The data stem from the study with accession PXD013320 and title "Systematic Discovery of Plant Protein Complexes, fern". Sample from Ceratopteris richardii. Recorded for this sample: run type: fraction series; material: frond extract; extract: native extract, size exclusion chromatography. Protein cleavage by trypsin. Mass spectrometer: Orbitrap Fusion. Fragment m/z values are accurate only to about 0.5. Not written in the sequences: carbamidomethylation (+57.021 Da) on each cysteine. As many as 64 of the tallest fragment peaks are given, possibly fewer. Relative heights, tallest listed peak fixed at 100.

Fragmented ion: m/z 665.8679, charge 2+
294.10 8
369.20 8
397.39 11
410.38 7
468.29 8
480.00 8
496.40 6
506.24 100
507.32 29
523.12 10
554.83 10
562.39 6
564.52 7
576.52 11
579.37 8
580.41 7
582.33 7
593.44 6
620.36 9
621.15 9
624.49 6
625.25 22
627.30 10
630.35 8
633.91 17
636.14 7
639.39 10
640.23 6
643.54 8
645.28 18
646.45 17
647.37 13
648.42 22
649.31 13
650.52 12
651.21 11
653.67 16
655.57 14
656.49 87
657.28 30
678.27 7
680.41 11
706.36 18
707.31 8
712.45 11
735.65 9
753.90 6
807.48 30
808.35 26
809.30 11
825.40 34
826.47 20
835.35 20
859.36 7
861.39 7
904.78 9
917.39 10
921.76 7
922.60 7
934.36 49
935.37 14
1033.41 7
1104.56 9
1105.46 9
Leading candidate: LLAVVESIPDM[Oxidation]K
Confidence: very strong, 99%
PTMs: oxidation on M11 | Elemental formula: C59H103N13O19S | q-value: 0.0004 | Protein match: 60S ribosomal protein L6 (KP509_29G021300, A0A8T2R777) | Residues: 199-210 | Species: Ceratopteris richardii | Residues the ladder does not order: P9-D10, M11-K12
Assignments:
294.10 → y2
369.20 → a4
397.39 → b4
468.29 → a5
496.40 → b5
506.24 → y4
507.32 → y4 isotope
625.25 → b6
656.49 → prec-H2O(2+)
706.36 → y6
707.31 → y6 isotope
712.45 → b7
807.48 → b8-H2O
825.40 → b8
826.47 → b8 isotope
835.35 → y7
917.39 → y8-NH3
934.36 → y8
935.37 → y8 isotope
1033.41 → y9
1104.56 → y10